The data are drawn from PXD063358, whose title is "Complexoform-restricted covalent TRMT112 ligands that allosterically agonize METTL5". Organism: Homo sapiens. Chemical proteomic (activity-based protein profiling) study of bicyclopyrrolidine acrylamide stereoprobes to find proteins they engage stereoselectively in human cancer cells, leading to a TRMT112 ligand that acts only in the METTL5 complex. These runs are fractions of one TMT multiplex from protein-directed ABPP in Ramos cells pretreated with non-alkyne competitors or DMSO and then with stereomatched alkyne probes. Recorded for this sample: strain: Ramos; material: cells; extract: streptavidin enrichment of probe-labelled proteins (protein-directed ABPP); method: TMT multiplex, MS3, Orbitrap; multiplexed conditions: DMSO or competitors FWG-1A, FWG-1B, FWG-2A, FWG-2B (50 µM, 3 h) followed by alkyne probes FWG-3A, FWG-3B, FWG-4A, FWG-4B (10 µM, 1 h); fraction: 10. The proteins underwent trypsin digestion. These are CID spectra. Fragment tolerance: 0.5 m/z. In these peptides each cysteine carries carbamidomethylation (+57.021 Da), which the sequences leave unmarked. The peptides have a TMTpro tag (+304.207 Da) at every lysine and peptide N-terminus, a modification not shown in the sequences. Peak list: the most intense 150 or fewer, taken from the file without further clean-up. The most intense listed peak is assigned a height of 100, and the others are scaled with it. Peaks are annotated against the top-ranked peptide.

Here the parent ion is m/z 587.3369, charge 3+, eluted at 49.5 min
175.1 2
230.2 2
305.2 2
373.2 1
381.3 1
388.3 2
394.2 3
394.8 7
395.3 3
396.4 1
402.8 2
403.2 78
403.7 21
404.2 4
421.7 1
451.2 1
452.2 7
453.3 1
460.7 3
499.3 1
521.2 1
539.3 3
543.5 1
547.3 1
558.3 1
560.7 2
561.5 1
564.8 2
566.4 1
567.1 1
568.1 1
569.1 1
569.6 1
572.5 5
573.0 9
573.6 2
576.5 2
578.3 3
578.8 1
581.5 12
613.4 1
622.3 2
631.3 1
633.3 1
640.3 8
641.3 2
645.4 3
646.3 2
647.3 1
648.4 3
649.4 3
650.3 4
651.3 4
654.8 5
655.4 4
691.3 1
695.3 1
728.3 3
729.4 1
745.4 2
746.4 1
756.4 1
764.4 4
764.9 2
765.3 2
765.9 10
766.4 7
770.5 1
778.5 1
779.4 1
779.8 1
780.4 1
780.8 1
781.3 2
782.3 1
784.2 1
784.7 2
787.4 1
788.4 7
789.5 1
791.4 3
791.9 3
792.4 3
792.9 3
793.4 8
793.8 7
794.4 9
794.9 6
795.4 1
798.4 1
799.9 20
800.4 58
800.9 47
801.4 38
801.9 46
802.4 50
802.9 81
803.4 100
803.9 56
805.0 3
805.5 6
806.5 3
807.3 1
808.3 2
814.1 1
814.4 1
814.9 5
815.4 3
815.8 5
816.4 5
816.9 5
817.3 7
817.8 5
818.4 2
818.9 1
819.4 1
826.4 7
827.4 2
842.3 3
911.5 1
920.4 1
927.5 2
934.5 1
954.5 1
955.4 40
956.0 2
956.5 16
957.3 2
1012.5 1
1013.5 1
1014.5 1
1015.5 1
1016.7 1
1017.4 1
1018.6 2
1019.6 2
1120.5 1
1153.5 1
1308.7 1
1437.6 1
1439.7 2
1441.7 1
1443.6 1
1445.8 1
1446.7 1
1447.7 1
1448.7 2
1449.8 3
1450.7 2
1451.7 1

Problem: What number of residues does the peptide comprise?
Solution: Residues: 9.

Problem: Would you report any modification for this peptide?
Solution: No, nothing to report.

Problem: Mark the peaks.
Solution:
- y4(2+), 403.2
- b1, 452.2
- b1 isotope, 453.3
- b2, 539.3
- precursor-18(3+), 581.5
- b3-18, 622.3
- b3, 640.3
- b3 isotope, 641.3
- y8(2+), 654.8
- b8(2+), 793.4
- y4, 805.5
- y4 isotope, 806.5
- b4, 826.4
- b4 isotope, 827.4
- b5, 955.4

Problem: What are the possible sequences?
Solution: FSTWEPTKR
Reliability: high, 99%

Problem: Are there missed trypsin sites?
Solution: The enzyme failed to cut after K8, giving a count of 1.